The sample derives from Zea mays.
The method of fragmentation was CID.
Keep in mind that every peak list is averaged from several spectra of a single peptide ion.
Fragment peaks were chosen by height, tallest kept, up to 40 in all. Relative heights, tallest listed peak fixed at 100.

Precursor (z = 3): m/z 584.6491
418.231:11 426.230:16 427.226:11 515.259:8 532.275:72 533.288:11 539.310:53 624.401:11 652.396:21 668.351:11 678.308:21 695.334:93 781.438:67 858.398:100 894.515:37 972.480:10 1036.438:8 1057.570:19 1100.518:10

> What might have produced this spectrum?
PLSQLLEIYYNSVGR
How sure: firm

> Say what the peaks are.
418.231,y4
426.230,b4
532.275,y5
539.310,b5
624.401,a6
652.396,b6
678.308,y6-NH3
695.334,y6
781.438,b7
858.398,y7
894.515,b8
1057.570,b9
1100.518,y9

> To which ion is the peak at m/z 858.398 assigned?
It is y7 at m/z 858.398: the last 7 residues (YYNSVGR), charge 1+.

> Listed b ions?
b4, b5, b6, b7, b8 and b9.

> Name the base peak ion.
The peak at m/z 858.398 is assigned to y7, which represents the last 7 residues (YYNSVGR), charge 1+.